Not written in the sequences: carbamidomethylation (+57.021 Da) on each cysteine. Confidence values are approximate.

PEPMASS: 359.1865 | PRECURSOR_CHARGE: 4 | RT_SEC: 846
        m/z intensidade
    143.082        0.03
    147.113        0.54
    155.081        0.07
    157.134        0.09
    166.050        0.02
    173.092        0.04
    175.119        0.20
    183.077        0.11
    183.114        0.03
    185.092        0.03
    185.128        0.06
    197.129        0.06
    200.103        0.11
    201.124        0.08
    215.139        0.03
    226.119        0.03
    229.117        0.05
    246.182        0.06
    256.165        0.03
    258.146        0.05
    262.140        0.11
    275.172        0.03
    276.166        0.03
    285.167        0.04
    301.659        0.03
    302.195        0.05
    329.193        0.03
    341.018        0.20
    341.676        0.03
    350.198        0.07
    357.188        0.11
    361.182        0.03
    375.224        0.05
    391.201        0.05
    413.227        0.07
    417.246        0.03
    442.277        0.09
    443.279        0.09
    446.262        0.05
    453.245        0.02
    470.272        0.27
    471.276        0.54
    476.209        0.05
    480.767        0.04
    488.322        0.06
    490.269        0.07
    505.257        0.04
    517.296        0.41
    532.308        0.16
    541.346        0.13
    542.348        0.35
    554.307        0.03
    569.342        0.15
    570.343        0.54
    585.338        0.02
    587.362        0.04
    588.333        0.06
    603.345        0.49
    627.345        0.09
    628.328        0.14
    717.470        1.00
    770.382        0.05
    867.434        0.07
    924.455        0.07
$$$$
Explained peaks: 175.119 [y1] | 413.227 [b3] | 867.434 [y7] | 924.455 [y8] | 770.382 [y6] | 285.167 [b2] | 417.246 [y3] | 554.307 [y4]
Match: RQQPGPSEHIER
Assignment confidence: 90%
Runners-up: none close
Mods: none | Molecular formula: C59H96N22O20 | Bond coverage: 8 of 11 | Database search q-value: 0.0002 | Species: Homo sapiens

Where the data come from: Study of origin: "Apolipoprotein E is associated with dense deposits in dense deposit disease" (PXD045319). The sample was sourced from Homo sapiens. The sample: material: laser-microdissected glomeruli (FFPE kidney biopsy); clinical group: C3 glomerulonephritis. Proteins were proteolysed with trypsin.